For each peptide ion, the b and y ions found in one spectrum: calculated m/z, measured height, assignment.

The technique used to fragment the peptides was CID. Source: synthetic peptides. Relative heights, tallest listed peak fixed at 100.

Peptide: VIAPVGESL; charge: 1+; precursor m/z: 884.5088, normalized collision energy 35
	480.318 | 4 b5
	537.340 | 3 b6
	601.319 | 100 y6
	666.382 | 22 b7
	672.356 | 48 y7
	753.414 | 13 b8

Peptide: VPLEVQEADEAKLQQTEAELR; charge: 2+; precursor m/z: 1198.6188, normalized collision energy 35
	417.246 | 2 y3
	439.255 | 20 b4
	488.283 | 13 y4
	538.324 | 9 b5
	617.325 | 10 y5
	666.382 | 10 b6
	708.378 | 3 y12++
	718.373 | 19 y6
	765.892 | 2 y13++
	795.425 | 14 b7
	801.410 | 4 y14++
	846.432 | 31 y7
	866.462 | 12 b8
	929.961 | 5 y16++
	974.490 | 56 y8
	979.495 | 25 y17++
	981.489 | 43 b9
	990.500 | 2 b18++
	1044.016 | 31 y18++
	1055.021 | 1 b19++
	1087.574 | 100 y9
	1100.558 | 23 y19++
	1110.531 | 24 b10
	1111.563 | 10 b20++
	1149.085 | 43 y20++
	1181.568 | 36 b11
	1215.669 | 48 y10
	1286.706 | 59 y11
	1309.663 | 15 b12
	1415.749 | 85 y12
	1422.747 | 31 b13
	1530.776 | 40 y13
	1550.806 | 18 b14
	1601.813 | 52 y14
	1678.865 | 8 b15
	1730.856 | 29 y15
	1779.912 | 3 b16
	1858.914 | 14 y16
	1908.955 | 10 b17
	1957.983 | 7 y17
	1979.992 | 2 b18

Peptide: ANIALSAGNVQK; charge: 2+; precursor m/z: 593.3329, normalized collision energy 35
	186.087 | 11 b2
	275.171 | 10 y2
	299.171 | 23 b3
	370.208 | 25 b4
	374.240 | 12 y3
	408.732 | 2 y8++
	483.293 | 50 b5
	488.283 | 18 y4
	500.793 | 16 y10++
	545.304 | 72 y5
	557.814 | 4 y11++
	570.325 | 23 b6
	616.341 | 39 y6
	641.362 | 22 b7
	698.383 | 10 b8
	703.373 | 100 y7
	812.426 | 10 b9
	816.457 | 52 y8
	887.495 | 49 y9
	911.495 | 29 b10
	1000.579 | 9 y10
	1039.553 | 39 b11

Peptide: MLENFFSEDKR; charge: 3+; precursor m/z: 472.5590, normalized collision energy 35
	152.111 | 2 y2++
	175.119 | 2 y1
	245.132 | 12 b2
	303.214 | 8 y2
	317.661 | 2 y5++
	374.174 | 2 b3
	464.730 | 2 y7++
	521.751 | 18 y8++
	586.273 | 100 y9++
	634.315 | 6 y5
	635.286 | 4 b5
	642.815 | 81 y10++
	781.384 | 1 y6
	869.386 | 3 b7
	1113.456 | 2 b9

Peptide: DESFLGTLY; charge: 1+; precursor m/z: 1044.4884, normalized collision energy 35
	566.318 | 9 y5
	592.261 | 9 b5
	649.283 | 4 b6
	713.387 | 6 y6
	750.330 | 25 b7
	800.419 | 9 y7
	863.415 | 100 b8

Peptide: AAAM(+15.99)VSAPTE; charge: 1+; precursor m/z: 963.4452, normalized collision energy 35
	346.161 | 3 y3
	361.154 | 2 b4
	417.198 | 2 y4
	460.222 | 9 b5
	547.254 | 9 b6
	603.298 | 2 y6
	618.292 | 100 b7
	715.344 | 2 b8
	750.334 | 2 y7
	816.392 | 12 b9
	821.371 | 5 y8

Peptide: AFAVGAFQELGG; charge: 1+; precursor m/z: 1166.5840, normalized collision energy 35
	503.246 | 3 y5
	517.277 | 3 b6
	650.314 | 5 y6
	664.345 | 8 b7
	721.352 | 3 y7
	778.373 | 9 y8
	792.404 | 11 b8
	877.441 | 13 y9
	921.446 | 37 b9
	948.479 | 11 y10
	1034.531 | 100 b10
	1091.552 | 45 b11

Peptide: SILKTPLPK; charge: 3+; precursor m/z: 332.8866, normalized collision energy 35
	201.123 | 16 b2
	227.655 | 3 y4++
	244.166 | 5 y2
	272.179 | 1 b5++
	314.207 | 1 b3
	320.705 | 3 b6++
	342.226 | 1 y6++
	377.247 | 3 b7++
	398.768 | 100 y7++
	454.302 | 3 y4
	455.310 | 2 y8++
	555.350 | 2 y5

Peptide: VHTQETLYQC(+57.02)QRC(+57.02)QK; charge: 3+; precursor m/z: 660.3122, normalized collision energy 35
	237.135 | 21 b2
	338.182 | 2 b3
	585.761 | 3 y8++
	591.303 | 1 y4
	595.283 | 1 b5
	630.788 | 3 b10++
	642.303 | 3 y9++
	692.827 | 6 y10++
	757.348 | 7 y11++
	821.377 | 49 y12++
	871.901 | 100 y13++
	879.392 | 2 y6
	916.912 | 5 b14++
	940.431 | 2 y14++
	1007.451 | 1 y7